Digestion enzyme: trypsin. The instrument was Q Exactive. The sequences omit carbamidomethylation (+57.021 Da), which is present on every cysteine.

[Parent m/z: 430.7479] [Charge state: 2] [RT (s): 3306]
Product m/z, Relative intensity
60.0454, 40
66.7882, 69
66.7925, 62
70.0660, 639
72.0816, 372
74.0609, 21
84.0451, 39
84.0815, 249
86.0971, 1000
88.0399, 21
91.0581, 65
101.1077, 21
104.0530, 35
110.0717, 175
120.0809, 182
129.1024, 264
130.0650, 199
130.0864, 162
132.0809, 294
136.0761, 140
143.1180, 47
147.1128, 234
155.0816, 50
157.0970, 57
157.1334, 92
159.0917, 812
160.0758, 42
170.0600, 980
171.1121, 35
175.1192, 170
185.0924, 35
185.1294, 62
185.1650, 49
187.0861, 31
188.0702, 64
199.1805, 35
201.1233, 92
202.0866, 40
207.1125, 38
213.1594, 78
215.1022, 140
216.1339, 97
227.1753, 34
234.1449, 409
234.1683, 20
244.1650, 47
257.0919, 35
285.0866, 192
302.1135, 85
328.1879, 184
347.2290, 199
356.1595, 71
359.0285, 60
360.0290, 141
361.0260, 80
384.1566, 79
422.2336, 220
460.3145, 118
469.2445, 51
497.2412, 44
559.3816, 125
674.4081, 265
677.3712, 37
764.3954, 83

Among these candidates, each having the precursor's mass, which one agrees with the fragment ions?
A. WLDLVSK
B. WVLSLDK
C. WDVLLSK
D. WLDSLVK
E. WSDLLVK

Select C (WDVLLSK). A count of matched b and y ions gives 3 for A, 2 for B, 7 for C, 2 for D and 2 for E.

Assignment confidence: 0.99
Labelled peaks: immonium L/I 86.0971, immonium W 159.0917, y2 234.1449, immonium V 72.0816, y6 674.4081, y1-H2O 129.1024, immonium K-NH3 84.0815, y1 147.1128, p-NH3^2 422.2336, y3 347.2290, DVL internal 328.1879, y1-NH3 130.0864, DV internal 215.1022, y5 559.3816, y4 460.3145, y2-H2O 216.1339, LS internal 201.1233, b2 302.1135, VL internal 213.1594, VL-CO internal 185.1650, immonium S 60.0454, LL-CO internal 199.1805, LL internal 227.1753, immonium K 101.1077, immonium D 88.0399